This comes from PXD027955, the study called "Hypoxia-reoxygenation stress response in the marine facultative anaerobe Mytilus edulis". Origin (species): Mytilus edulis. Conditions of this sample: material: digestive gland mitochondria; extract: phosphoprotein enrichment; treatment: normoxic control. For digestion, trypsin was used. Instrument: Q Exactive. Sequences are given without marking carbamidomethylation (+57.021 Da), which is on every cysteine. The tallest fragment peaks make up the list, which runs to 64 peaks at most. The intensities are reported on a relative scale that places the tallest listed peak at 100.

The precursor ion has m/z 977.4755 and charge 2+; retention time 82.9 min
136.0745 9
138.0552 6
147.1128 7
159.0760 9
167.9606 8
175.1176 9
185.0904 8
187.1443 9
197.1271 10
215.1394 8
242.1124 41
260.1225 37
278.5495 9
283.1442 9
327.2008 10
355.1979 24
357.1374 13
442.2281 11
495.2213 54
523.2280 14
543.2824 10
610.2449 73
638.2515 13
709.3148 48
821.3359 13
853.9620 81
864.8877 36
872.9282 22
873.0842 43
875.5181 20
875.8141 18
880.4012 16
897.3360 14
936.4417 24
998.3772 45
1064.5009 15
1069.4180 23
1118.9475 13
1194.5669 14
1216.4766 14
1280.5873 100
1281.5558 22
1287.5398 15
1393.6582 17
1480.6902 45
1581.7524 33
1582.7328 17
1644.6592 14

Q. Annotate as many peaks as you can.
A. y5 = 610.2449, y4 = 495.2213, y6 = 709.3148, y13 = 1480.6902, b3-H2O = 242.1124, b3 = 260.1225, y14 = 1581.7524, b4-H2O = 355.1979, y8 = 936.4417, y12 = 1393.6582, y9 = 1064.5009, int(NLVD) = 442.2281, int(TL-H2O) = 197.1271, int(NLV) = 327.2008, int(TL-CO) = 187.1443, b2 = 159.0760, int(TL) = 215.1394, y1 = 147.1128

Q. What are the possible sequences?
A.
* TGTLTSLSEQNLVDCSTK, 0.99

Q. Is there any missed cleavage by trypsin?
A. No missed cleavages.

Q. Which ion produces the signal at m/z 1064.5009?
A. Peak m/z 1064.5009 -> y9: the last 9 residues (QNLVDCSTK), charge 1+.

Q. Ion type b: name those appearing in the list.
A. b2 and b3.

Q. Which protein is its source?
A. CTSL (MEDL_9886, A0A8S3QII9), residues 154 to 171.